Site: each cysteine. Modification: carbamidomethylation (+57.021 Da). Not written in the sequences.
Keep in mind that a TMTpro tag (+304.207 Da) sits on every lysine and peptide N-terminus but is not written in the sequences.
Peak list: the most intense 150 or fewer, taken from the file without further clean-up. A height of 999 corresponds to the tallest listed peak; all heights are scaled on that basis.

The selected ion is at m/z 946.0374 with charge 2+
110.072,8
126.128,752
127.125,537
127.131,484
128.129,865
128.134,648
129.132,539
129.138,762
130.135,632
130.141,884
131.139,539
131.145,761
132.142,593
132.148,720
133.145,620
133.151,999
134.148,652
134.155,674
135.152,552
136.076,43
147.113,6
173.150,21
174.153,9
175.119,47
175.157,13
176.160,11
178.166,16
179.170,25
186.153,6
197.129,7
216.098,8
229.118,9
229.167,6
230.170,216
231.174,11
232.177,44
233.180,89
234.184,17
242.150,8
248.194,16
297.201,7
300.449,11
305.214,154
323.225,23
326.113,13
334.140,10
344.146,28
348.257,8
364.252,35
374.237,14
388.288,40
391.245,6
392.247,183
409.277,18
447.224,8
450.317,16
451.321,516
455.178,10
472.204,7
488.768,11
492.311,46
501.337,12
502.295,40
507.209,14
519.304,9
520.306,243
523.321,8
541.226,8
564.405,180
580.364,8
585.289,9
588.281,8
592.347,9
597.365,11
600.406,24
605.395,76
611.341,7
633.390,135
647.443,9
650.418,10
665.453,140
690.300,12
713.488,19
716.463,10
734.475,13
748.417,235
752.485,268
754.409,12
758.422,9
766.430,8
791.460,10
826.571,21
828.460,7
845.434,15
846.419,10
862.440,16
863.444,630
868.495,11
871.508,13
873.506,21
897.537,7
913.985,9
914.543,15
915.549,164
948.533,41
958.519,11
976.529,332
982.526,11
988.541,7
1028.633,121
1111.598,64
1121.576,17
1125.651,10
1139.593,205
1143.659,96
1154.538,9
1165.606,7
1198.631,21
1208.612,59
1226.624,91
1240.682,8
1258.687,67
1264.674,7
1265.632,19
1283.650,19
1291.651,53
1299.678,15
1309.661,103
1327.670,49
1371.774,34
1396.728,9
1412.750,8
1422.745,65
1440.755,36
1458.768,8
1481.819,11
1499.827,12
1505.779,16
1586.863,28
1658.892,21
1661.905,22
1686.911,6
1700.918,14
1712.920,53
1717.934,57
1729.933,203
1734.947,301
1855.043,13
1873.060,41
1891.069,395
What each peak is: [(126.13, "tag reporter"), (127.13, "tag reporter"), (127.13, "tag reporter"), (128.13, "tag reporter"), (128.13, "tag reporter"), (129.13, "tag reporter"), (129.14, "tag reporter"), (130.14, "tag reporter"), (130.14, "tag reporter"), (131.14, "tag reporter"), (131.15, "tag reporter"), (132.14, "tag reporter"), (132.15, "tag reporter"), (133.15, "tag reporter"), (133.15, "tag reporter"), (134.15, "tag reporter"), (134.16, "tag reporter"), (135.15, "tag reporter"), (136.08, "immonium Y"), (229.12, "int(ID)"), (242.15, "int(QI)"), (305.21, "tag ion"), (344.15, "int(IDD)"), (364.25, "a(1)"), (392.25, "b(1)"), (451.32, "y(1)"), (472.20, "int(QIDD)"), (492.31, "a(2)"), (502.30, "b(2)-18"), (507.21, "int(DDLY)"), (520.31, "b(2)"), (564.41, "y(2)"), (605.40, "a(3)"), (633.39, "b(3)"), (647.44, "y(3)-18"), (665.45, "y(3)"), (734.48, "y(4)-18"), (748.42, "b(4)"), (752.49, "y(4)"), (845.43, "b(5)-18"), (846.42, "b(5)-17"), (863.44, "b(5)"), (897.54, "y(5)-18"), (915.55, "y(5)"), (948.53, "a(6)"), (958.52, "b(6)-18"), (976.53, "b(6)"), (1028.63, "y(6)"), (1111.60, "a(7)"), (1121.58, "b(7)-18"), (1125.65, "y(7)-18"), (1139.59, "b(7)"), (1143.66, "y(7)"), (1198.63, "a(8)"), (1208.61, "b(8)-18"), (1226.62, "b(8)"), (1240.68, "y(8)-18"), (1258.69, "y(8)"), (1299.68, "a(9)"), (1309.66, "b(9)-18"), (1327.67, "b(9)"), (1371.77, "y(9)"), (1422.75, "b(10)-18"), (1440.76, "b(10)"), (1481.82, "y(10)-18"), (1499.83, "y(10)"), (1891.07, "p")]
Top hit: SQIDDLYSTIK
Confidence: confident, 99%
Molecular formula: C72[13C]14H141N15[15N]4O27 | Calculated mass: 1890.0595 Da | Explained intensity: 90% | Backbone bonds with an ion: 10 of 10 | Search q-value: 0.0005 | Protein match: Long-chain-fatty-acid--CoA ligase 1 (ACSL1, P33121) | Location: 687-697 | Organism: Homo sapiens

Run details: Taxon: Homo sapiens. Proteins were proteolysed with trypsin. Analysis was carried out on Q Exactive HF-X. Note that fragments of known charge are reported as if singly charged.